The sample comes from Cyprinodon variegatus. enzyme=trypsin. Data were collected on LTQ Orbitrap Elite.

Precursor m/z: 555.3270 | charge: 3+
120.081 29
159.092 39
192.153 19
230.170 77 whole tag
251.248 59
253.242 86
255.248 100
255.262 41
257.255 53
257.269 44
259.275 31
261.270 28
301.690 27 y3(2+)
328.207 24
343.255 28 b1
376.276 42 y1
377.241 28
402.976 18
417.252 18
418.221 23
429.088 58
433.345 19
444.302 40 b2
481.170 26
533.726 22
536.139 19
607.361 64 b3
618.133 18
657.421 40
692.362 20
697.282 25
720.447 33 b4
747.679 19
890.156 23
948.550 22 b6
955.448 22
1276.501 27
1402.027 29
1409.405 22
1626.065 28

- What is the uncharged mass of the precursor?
  Evaluating 3 × (m/z − 1.00728) gives 1662.959 Da.

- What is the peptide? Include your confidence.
  [TMT6plex]-LTYILDGGPEK[TMT6plex]
Match confidence: 99%
Not ruled out: -

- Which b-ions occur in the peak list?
  b1, b2, b3, b4 and b6.

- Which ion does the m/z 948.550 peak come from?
  At m/z 948.550: b6, corresponding to the first 6 residues (LTYILD), charge 1+.

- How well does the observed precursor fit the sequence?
  Calc. m/z 555.3272, error -0.4 ppm.